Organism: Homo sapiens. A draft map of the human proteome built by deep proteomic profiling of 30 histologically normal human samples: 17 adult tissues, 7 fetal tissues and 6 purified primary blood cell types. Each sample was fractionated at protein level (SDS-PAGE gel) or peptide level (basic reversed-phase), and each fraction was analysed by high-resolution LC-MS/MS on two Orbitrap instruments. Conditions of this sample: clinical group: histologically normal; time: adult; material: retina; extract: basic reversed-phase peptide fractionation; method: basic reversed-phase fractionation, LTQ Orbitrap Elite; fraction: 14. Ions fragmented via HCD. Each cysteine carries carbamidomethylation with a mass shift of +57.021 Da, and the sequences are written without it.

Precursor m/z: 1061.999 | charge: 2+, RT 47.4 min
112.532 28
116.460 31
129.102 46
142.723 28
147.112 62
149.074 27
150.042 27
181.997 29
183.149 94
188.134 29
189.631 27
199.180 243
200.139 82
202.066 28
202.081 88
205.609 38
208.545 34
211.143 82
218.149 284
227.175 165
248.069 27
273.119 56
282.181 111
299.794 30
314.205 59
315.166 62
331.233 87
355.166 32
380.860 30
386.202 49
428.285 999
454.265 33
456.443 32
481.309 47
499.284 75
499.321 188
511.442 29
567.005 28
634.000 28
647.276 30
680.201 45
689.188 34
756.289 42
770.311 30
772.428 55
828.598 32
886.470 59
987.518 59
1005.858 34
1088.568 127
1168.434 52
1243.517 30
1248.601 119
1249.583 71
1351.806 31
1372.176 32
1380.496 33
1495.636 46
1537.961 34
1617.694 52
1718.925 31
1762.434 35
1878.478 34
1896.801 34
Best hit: (ac)-M(ox)NIVSNASCTTNCLAPLAK [0.99]
Explained intensity: 58% | Bonds covered: 10 of 18 | Source protein: Glyceraldehyde-3-phosphate dehydrogenase, testis-specific (GAPDHS, O14556) | Taxon: Homo sapiens | Neutral mass: 2121.983 Da | Residues the ladder does not order: M1-S8, C13-L14
Fragment matches:
129.102,y1-18
147.112,y1
183.149,int. PL-28
200.139,y2-18
202.081,int. SN
211.143,int. PL
218.149,y2
248.069,int. SC
273.119,int. SNA
282.181,int. LAP
314.205,y3-17
331.233,y3
428.285,y4
499.321,y5
772.428,y7
886.470,y8
987.518,y9
1088.568,y10
1248.601,y11